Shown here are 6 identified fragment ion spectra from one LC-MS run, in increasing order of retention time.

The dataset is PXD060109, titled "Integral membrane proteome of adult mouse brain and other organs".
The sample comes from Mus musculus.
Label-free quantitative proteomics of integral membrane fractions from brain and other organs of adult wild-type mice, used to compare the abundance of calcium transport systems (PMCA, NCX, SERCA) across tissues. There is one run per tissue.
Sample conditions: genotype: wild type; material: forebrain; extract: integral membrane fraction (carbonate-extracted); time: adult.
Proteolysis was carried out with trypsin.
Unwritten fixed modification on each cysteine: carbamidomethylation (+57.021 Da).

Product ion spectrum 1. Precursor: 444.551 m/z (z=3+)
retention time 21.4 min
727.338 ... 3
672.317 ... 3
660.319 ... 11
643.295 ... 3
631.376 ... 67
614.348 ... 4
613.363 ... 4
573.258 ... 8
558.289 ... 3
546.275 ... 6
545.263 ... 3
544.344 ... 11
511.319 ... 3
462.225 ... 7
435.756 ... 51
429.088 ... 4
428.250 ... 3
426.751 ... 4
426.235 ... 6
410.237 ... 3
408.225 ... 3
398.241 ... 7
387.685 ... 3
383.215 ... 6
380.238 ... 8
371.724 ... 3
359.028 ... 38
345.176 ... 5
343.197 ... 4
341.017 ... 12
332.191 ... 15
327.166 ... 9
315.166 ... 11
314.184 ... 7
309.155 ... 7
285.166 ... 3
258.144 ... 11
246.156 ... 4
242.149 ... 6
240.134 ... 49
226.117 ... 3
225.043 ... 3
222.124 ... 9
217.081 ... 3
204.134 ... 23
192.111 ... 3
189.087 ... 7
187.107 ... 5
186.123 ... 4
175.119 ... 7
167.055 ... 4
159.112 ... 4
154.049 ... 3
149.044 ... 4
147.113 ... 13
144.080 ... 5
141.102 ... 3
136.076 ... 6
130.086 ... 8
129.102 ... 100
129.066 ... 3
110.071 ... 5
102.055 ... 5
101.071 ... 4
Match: RQCQVNYHAR, probable, 90%
Fragment annotation: {"101.071": "imm Q", "110.071": "imm H", "136.076": "imm Y", "175.119": "y1", "192.111": "y3++", "246.156": "y2", "285.166": "b2", "383.215": "y3", "545.263": "a4", "546.275": "y4", "573.258": "b4", "643.295": "y5-NH3", "660.319": "y5", "672.317": "b5"}

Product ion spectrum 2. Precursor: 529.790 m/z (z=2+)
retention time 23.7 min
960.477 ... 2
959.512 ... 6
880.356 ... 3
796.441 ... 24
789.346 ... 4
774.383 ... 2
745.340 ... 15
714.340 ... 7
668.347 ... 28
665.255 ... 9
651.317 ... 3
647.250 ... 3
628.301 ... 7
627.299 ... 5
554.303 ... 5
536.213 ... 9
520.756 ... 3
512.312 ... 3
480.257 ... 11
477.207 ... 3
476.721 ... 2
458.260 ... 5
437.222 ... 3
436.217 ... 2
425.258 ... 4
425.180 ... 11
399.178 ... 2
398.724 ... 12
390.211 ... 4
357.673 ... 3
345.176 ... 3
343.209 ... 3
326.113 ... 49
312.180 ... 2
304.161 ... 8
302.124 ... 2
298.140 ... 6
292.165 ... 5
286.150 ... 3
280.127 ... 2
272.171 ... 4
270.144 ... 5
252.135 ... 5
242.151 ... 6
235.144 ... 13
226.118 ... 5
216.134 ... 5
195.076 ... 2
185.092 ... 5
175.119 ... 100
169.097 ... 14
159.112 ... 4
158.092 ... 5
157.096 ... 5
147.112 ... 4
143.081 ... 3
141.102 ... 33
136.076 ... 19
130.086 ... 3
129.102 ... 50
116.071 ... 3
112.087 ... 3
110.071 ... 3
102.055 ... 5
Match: VYKNELHR, confident, 99%
Fragment annotation: {"102.055": "imm E", "110.071": "imm H", "112.087": "imm R-NH3", "136.076": "imm Y", "158.092": "y1-NH3", "175.119": "y1", "235.144": "a2", "292.165": "internal YK", "312.180": "y2", "390.211": "y6-NH3++", "398.724": "y6++", "425.258": "y3", "480.257": "y7++", "554.303": "y4", "651.317": "y5-NH3", "668.347": "y5", "796.441": "y6", "959.512": "y7"}

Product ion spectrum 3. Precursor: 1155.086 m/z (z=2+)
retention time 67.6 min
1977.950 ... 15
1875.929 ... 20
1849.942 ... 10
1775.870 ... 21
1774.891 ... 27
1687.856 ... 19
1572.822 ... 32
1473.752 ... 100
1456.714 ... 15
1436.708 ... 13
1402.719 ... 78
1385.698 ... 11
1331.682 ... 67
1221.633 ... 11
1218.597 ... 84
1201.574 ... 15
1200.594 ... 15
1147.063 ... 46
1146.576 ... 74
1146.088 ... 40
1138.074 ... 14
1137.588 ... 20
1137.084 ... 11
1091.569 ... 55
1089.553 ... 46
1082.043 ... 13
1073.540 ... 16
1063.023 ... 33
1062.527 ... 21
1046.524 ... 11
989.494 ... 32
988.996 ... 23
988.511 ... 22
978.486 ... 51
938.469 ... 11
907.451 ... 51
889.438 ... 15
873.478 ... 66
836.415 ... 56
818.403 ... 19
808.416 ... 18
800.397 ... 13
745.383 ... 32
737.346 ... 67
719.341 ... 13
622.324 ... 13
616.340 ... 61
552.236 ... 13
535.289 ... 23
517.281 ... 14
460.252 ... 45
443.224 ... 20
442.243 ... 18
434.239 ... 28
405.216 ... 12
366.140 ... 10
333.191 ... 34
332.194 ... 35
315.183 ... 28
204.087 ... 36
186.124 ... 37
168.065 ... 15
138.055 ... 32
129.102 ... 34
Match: GKFTTSDVAAIETDKEGVQNAK, confident, 99%
Fragment annotation: {"129.102": "y1-H2O", "186.124": "b2", "315.183": "b3-H2O", "332.194": "y3", "333.191": "b3", "434.239": "b4", "442.243": "y4-H2O", "443.224": "y4-NH3", "460.252": "y4", "517.281": "b5-H2O", "535.289": "b5", "616.340": "y6", "622.324": "b6", "719.341": "b7-H2O", "737.346": "b7", "745.383": "y7", "808.416": "a8", "818.403": "b8-H2O", "836.415": "b8", "873.478": "y8", "889.438": "b9-H2O", "907.451": "b9", "938.469": "y18++", "978.486": "b10", "988.511": "y9", "988.996": "y19++", "989.494": "b19++", "1046.524": "b20++", "1062.527": "y20++", "1063.023": "y20++ 13C", "1082.043": "b21++", "1089.553": "y10", "1091.569": "b11", "1146.088": "precursor-H2O++", "1146.576": "precursor-NH3++", "1200.594": "y11-H2O", "1201.574": "y11-NH3", "1218.597": "y11", "1331.682": "y12", "1385.698": "y13-NH3", "1402.719": "y13", "1436.708": "b14", "1456.714": "y14-NH3", "1473.752": "y14", "1572.822": "y15", "1687.856": "y16", "1774.891": "y17", "1875.929": "y18"}

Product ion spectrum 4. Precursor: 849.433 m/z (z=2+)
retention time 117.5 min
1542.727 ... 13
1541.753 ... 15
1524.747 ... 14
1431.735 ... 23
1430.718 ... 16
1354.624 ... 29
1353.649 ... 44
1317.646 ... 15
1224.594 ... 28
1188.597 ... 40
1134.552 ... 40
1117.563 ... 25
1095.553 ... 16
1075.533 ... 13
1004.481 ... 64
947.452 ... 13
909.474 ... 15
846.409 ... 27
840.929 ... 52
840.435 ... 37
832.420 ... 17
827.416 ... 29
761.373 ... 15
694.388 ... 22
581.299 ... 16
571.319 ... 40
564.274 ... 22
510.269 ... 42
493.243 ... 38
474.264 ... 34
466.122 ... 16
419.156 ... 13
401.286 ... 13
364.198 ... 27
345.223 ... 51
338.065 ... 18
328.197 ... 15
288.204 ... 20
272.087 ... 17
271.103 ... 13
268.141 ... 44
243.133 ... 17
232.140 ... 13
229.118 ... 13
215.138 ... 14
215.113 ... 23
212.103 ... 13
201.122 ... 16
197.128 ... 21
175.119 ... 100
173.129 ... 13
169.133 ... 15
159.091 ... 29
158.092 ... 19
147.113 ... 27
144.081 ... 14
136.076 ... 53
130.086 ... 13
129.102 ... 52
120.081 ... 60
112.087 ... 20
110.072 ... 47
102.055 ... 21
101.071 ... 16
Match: [Gln->pyro-Glu]-QRLEALGTGWEELGR, confident, 99%
Fragment annotation: {"101.071": "imm Q", "102.055": "imm E", "112.087": "imm R-NH3", "158.092": "y1-NH3", "159.091": "imm W", "175.119": "y1", "215.113": "y2-NH3", "215.138": "internal LE-CO", "232.140": "y2", "243.133": "internal LE", "268.141": "b2", "328.197": "y3-NH3", "345.223": "y3", "364.198": "b3-NH3", "474.264": "y4", "493.243": "b4-NH3", "510.269": "b4", "564.274": "b5-NH3", "581.299": "b5", "694.388": "b6", "840.435": "precursor-H2O++", "840.929": "precursor-NH3++", "846.409": "y7", "909.474": "b9", "947.452": "y8", "1004.481": "y9", "1095.553": "b10", "1117.563": "y10", "1188.597": "y11", "1224.594": "b11", "1317.646": "y12", "1353.649": "b12", "1430.718": "y13"}

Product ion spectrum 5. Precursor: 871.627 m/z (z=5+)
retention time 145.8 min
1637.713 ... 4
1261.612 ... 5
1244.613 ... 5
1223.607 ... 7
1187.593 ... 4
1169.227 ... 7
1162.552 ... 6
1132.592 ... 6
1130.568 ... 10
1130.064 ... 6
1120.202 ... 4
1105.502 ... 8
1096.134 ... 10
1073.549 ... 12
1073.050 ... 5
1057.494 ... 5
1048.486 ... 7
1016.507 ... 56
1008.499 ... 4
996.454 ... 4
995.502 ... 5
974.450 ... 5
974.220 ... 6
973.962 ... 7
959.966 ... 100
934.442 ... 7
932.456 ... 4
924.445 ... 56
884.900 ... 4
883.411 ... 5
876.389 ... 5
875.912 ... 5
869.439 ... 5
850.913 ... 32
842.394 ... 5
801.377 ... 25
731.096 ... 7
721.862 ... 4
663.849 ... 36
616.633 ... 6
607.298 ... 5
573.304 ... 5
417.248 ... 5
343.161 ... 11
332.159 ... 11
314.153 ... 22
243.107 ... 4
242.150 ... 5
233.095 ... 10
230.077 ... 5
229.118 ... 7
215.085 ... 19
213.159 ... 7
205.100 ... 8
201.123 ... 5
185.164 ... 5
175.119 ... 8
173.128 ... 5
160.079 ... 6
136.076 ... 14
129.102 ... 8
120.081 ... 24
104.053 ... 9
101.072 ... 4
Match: MTVLQNYFEQNRDEVLDNLLAFVCDIRPEIHENYR, confident, 99%
Fragment annotation: {"101.072": "imm Q", "104.053": "imm M", "120.081": "imm F", "136.076": "imm Y", "173.128": "internal TV-CO", "175.119": "y1", "185.164": "internal VL-CO", "201.123": "internal TV", "205.100": "a2", "213.159": "internal VL", "215.085": "b2-H2O", "229.118": "internal EV", "230.077": "internal DN", "233.095": "b2", "242.150": "internal LQ", "243.107": "internal QN", "314.153": "b3-H2O", "332.159": "b3", "343.161": "internal LDN", "573.304": "b5", "607.298": "y9++", "616.633": "y14+++", "663.849": "y10++", "801.377": "y12++", "842.394": "y13-NH3++", "850.913": "y13++", "876.389": "b14-NH3++", "884.900": "b14++", "924.445": "y14++", "934.442": "b15++", "959.966": "y15++", "1016.507": "y16++", "1048.486": "b17++", "1057.494": "y8", "1073.050": "y17++", "1105.502": "b18++", "1130.064": "y18++", "1130.568": "y18++ 13C", "1187.593": "y19++"}

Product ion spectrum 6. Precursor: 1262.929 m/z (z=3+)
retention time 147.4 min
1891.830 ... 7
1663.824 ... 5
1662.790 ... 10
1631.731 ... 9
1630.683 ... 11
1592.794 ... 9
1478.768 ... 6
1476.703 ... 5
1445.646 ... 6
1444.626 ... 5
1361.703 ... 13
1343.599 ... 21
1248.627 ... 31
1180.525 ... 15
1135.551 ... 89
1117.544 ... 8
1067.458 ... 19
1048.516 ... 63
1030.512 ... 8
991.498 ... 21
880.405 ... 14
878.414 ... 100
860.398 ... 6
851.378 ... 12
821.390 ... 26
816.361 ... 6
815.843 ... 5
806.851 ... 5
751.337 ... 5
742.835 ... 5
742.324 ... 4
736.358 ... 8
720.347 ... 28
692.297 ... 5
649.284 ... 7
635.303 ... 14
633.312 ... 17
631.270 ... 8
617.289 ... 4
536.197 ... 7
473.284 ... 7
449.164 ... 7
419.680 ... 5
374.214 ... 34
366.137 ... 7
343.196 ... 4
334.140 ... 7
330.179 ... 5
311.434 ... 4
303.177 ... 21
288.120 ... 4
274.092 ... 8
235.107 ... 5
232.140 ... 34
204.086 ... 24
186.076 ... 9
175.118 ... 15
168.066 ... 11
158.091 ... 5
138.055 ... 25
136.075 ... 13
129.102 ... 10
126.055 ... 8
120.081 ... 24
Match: KVDEYTDTDLYTGEFLSFADDLLSGLGTSCVAAGR, confident, 99%
Fragment annotation: {"120.081": "imm F", "136.075": "imm Y", "158.091": "y1-NH3", "175.118": "y1", "232.140": "y2", "235.107": "internal SF", "288.120": "internal TGE", "303.177": "y3", "334.140": "internal GEF", "343.196": "b3", "374.214": "y4", "449.164": "internal FADD", "473.284": "y5", "617.289": "b5-H2O", "633.312": "y6", "635.303": "b5", "720.347": "y7", "742.324": "b13-H2O++", "751.337": "b13++", "806.851": "b14-H2O++", "821.390": "y8", "851.378": "b7", "860.398": "y9-H2O", "878.414": "y9", "991.498": "y10", "1030.512": "y11-H2O", "1048.516": "y11", "1067.458": "b9", "1117.544": "y12-H2O", "1135.551": "y12", "1180.525": "b10", "1248.627": "y13", "1343.599": "b11"}